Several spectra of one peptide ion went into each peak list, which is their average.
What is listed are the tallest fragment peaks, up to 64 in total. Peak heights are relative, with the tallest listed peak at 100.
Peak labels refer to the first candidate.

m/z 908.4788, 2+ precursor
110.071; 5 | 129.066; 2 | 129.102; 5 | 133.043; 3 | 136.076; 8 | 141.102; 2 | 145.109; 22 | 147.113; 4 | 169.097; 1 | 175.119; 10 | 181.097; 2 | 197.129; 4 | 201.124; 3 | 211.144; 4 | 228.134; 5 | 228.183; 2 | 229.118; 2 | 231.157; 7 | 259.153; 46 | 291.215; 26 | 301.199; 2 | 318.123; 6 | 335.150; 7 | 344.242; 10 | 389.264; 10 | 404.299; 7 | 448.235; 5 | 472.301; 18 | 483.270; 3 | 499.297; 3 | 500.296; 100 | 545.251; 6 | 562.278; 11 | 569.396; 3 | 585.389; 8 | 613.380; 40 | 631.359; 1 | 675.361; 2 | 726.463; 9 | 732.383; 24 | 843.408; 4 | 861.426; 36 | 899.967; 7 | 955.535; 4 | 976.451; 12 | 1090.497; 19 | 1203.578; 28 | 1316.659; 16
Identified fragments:
- 133.043: immonium C(cam)
- 145.109: tag ion
- 175.119: y1
- 228.134: LN internal
- 231.157: a1
- 259.153: b1
- 318.123: y2-NH3
- 335.150: y2
- 344.242: a2
- 448.235: y3
- 472.301: a3
- 483.270: b3-NH3
- 500.296: b3
- 545.251: y4-NH3
- 562.278: y4
- 585.389: a4
- 613.380: b4
- 675.361: y5
- 726.463: b5
- 732.383: y6
- 843.408: y7-H2O
- 861.426: y7
- 899.967: precursor-NH3^2+
- 955.535: b7
- 976.451: y8
- 1090.497: y9
- 1203.578: y10
- 1316.659: y11
Match: [iTRAQ4plex]-NIQILNDEGINIC[Carbamidomethyl]R 99%
PTMs: an iTRAQ 4-plex tag on the N-terminus and carbamidomethylation on C13
Chemical formula: C73[13C]3H130N23[15N]O25S
Calculated mass: 1814.9431 Da
Explained intensity: 83%

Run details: The sample under study is from Plasmodium falciparum. Fragmentation was done with HCD.